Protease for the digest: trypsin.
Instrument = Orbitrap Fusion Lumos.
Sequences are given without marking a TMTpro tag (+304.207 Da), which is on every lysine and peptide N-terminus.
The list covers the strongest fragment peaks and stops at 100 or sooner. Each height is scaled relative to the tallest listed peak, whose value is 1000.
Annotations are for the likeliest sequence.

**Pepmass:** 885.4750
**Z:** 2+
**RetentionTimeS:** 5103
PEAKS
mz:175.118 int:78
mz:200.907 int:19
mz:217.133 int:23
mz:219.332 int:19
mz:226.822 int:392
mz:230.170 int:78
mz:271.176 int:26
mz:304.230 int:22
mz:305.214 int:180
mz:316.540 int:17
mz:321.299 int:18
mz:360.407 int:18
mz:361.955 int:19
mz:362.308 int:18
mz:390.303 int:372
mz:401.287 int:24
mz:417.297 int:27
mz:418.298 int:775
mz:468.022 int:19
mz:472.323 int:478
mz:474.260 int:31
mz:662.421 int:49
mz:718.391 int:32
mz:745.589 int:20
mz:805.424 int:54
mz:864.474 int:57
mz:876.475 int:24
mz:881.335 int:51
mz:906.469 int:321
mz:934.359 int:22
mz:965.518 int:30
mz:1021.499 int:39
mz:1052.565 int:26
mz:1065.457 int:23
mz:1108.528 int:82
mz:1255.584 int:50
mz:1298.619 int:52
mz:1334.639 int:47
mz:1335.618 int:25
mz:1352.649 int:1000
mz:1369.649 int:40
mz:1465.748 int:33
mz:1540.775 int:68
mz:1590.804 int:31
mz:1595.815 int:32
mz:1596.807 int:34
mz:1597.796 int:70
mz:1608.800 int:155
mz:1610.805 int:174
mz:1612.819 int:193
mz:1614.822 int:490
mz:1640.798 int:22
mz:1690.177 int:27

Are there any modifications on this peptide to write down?
No, there is none to report.

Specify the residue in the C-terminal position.
Residue: arginine (R).

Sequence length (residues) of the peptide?
Residues: 13.

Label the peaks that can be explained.
| m/z | ion |
|---|---|
| 175.118 | y1 |
| 401.287 | y3 |
| 472.323 | y4 |
| 718.391 | y6 |
| 805.424 | y7 |
| 906.469 | y8 |
| 1021.499 | y9 |
| 1108.528 | y10 |
| 1255.584 | y11 |
| 1352.649 | y12 |
| 418.298 | b1 |
| 662.421 | b3 |
| 864.474 | b5 |
| 965.518 | b6 |
| 1052.565 | b7 |
| 1298.619 | b9 |
| 1369.649 | b10 |
| 1595.815 | b12 |
| 271.176 | y2-NH3 |
| 1334.639 | y12-H2O |
| 1335.618 | y12-NH3 |
| 390.303 | a1 |
| 876.475 | prec-H2O^2+ |
| 305.214 | intact tag |
| 1596.807 | b12 13C |

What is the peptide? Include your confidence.
LPFSDTSMDAIIR (99%)

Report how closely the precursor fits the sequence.
Theoretical m/z 885.4750; mass error 0.0 ppm.

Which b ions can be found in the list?
b1, b3, b5, b6, b7, b9, b10 and b12.